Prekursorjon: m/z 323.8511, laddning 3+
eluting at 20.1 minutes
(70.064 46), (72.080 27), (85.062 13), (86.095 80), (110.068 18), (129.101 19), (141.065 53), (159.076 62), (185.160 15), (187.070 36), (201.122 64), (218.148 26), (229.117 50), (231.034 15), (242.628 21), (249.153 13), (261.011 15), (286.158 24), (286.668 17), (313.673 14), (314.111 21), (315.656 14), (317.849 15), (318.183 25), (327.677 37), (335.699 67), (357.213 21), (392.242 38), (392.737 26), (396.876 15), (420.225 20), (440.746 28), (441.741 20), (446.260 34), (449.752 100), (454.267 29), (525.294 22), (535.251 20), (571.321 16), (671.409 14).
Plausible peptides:
  ADIVHTVSK [high]
Mods: none | Molecular formula: C42H72N12O14 | Calculated monoisotopic mass: 968.5291 Da | Share of listed intensity explained: 40% | Cleavages seen: 4 of 8
Peak annotations:
m/z 571.321: y5
m/z 335.699: y6 2+ +V
m/z 392.242: y7 2+ +I
m/z 449.752: y8 2+ +D
m/z 187.070: b2 +AD
m/z 129.101: y1-H2O
m/z 440.746: y8-H2O 2+
m/z 159.076: a2
m/z 317.849: parent-H2O 3+
m/z 72.080: imm. V
m/z 86.095: imm. L/I

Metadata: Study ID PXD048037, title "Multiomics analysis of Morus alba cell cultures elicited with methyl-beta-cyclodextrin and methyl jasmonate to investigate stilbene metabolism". Taxonomy: Morus alba. The sample: material: suspension culture cells; extract: total protein, phenol extraction, tryptic digest. Digest: trypsin. Instrument = 6550 iFunnel Q-TOF LC/MS; fragmentation = CID.